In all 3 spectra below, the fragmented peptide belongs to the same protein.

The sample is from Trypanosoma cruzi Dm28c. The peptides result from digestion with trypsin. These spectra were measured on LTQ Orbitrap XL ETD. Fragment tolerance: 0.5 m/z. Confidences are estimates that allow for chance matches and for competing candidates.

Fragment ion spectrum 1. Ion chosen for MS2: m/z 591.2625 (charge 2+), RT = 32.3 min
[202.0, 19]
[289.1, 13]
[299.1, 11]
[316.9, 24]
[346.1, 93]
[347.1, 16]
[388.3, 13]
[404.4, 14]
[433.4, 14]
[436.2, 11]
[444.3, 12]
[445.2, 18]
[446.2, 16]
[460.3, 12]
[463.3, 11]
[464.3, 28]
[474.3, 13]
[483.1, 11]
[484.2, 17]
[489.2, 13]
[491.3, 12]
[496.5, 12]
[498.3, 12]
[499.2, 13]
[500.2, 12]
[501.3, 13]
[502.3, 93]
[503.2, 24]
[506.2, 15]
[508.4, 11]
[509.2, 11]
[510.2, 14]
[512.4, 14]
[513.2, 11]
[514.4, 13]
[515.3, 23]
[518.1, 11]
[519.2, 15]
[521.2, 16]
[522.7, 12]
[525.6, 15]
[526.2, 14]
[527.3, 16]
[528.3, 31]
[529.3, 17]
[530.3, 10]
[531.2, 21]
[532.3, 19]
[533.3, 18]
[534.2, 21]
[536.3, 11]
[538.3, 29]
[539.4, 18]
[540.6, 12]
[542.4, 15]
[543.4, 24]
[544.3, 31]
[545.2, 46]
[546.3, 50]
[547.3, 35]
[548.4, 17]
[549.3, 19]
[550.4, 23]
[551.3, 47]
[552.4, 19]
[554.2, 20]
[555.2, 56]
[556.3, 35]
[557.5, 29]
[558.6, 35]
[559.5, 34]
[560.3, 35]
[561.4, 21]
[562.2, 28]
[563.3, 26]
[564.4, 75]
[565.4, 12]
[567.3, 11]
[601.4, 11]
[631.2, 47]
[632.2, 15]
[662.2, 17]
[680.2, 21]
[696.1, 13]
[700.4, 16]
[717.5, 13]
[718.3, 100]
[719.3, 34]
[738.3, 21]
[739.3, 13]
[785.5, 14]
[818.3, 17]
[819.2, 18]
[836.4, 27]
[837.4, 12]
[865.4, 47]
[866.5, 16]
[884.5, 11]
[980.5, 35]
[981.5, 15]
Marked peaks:
m/z 346.1: y4
m/z 445.2: y5 +V
m/z 502.3: y6 +G
m/z 631.2: y7 +E
m/z 718.3: y8 +S
m/z 865.4: y9 +F
m/z 980.5: y10 +D
m/z 202.0: b2 +NS
m/z 464.3: b4 +DF
m/z 551.3: b5 +S
m/z 680.2: b6 +E
m/z 836.4: b8 +GV
m/z 299.1: b3-H2O
m/z 662.2: b6-H2O
m/z 818.3: b8-H2O
m/z 436.2: a4
m/z 289.1: y3 or a3
m/z 534.2: b5-NH3 or y11²⁺
m/z 503.2: y6 iso1
m/z 552.4: b5 iso1
m/z 632.2: y7 iso1
m/z 719.3: y8 iso1
m/z 837.4: b8 iso1
m/z 866.5: y9 iso1
m/z 981.5: y10 iso1
Proposed sequence: NSDFSEGVGGGR
How sure: almost certain

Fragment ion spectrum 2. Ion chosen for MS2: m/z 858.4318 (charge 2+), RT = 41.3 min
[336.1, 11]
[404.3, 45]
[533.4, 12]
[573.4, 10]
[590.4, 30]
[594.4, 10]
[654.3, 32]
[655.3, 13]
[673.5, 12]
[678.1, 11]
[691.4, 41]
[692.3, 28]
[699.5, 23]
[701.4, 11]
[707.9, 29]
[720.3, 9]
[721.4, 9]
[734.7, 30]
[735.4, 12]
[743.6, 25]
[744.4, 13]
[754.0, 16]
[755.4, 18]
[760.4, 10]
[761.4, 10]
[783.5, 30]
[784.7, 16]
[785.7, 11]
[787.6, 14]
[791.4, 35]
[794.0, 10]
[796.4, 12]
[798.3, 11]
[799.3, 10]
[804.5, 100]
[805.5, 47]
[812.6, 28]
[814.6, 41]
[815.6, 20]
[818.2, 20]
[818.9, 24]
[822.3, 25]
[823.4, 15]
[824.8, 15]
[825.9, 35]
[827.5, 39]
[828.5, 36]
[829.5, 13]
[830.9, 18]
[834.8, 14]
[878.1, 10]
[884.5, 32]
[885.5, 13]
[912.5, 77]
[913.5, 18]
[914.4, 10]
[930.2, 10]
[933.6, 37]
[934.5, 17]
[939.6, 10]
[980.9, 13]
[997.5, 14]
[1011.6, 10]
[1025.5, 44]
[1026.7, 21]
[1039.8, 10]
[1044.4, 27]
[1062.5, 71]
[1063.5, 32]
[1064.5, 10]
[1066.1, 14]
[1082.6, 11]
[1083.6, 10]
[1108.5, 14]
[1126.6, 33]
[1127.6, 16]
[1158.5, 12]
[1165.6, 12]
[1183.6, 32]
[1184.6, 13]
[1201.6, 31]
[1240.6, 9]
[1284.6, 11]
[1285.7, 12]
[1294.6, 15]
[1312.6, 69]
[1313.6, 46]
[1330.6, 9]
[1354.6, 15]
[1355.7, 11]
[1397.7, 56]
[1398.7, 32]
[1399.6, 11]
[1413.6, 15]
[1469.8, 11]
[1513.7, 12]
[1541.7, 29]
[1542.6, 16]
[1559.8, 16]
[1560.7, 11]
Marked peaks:
m/z 404.3: y3 +TQR
m/z 533.4: y4 +E
m/z 590.4: y5 +G
m/z 691.4: y6 +T
m/z 804.5: y7 +L
m/z 933.6: y8 +E
m/z 1062.5: y9 +E
m/z 743.6: y13²⁺
m/z 794.0: y14²⁺ +T
m/z 654.3: b6
m/z 783.5: b7 +E
m/z 912.5: b8 +E
m/z 1025.5: b9 +L
m/z 1126.6: b10 +T
m/z 1183.6: b11 +G
m/z 1312.6: b12 +E
m/z 1413.6: b13 +T
m/z 1541.7: b14 +Q
m/z 573.4: y5-NH3
m/z 1108.5: b10-H2O
m/z 1165.6: b11-H2O
m/z 1294.6: b12-H2O
m/z 655.3: b6 iso1
m/z 805.5: y7 iso1
m/z 913.5: b8 iso1
m/z 934.5: y8 iso1
m/z 1063.5: y9 iso1
m/z 1127.6: b10 iso1
m/z 1184.6: b11 iso1
m/z 1313.6: b12 iso1
m/z 1542.6: b14 iso1
Proposed sequence: (+42.01)-STAPVREELTGETQR
How sure: almost certain

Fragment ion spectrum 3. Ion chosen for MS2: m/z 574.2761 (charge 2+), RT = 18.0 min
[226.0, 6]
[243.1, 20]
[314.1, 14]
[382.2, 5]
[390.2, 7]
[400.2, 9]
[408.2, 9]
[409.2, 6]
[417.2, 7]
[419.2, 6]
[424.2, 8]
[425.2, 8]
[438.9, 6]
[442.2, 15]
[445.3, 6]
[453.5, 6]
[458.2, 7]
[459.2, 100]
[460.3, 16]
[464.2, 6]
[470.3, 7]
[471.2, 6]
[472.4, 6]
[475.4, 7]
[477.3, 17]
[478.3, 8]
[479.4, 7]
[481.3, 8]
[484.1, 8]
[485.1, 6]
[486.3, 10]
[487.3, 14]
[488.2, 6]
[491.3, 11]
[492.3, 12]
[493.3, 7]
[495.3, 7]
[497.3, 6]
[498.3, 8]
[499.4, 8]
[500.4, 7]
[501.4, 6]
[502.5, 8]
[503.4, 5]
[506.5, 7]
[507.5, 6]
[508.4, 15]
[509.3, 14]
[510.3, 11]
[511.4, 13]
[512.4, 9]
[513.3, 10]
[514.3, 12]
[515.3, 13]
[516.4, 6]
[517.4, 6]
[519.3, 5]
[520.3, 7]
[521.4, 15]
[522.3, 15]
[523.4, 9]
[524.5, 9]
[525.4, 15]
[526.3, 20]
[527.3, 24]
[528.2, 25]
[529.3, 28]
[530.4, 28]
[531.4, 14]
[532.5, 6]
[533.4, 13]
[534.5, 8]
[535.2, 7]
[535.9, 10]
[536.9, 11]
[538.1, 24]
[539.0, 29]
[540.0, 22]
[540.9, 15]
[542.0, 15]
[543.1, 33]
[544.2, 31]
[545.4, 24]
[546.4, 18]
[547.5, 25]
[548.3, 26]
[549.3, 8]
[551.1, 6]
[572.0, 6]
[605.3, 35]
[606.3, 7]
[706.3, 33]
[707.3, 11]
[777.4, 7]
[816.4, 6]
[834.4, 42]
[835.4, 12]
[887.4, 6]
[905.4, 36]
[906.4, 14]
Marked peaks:
m/z 390.2: y3 +NTR
m/z 477.3: y4 +S
m/z 548.3: y5 +A
m/z 605.3: y6 +G
m/z 706.3: y7 +T
m/z 777.4: y8 +A
m/z 834.4: y9 +G
m/z 905.4: y10 +A
m/z 243.1: b2 +NQ
m/z 314.1: b3 +A
m/z 442.2: b5 +GA
m/z 459.2: y4-H2O
m/z 816.4: y9-H2O
m/z 887.4: y10-H2O
m/z 226.0: b2-NH3
m/z 424.2: b5-H2O
m/z 425.2: b5-NH3
m/z 460.3: y4-H2O iso1
m/z 549.3: y5 iso1
m/z 606.3: y6 iso1
m/z 707.3: y7 iso1
m/z 835.4: y9 iso1
m/z 906.4: y10 iso1
Proposed sequence: NQAGATGASNTR
How sure: almost certain

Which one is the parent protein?
Uncharacterized protein (TCDM_07206, V5BJN0).

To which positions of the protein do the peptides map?
STAPVREELTGETQR (2-16), NQAGATGASNTR (223-234), NSDFSEGVGGGR (239-250).

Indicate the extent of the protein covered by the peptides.
Residues covered: 39; residues in the protein: 342; coverage: 11%.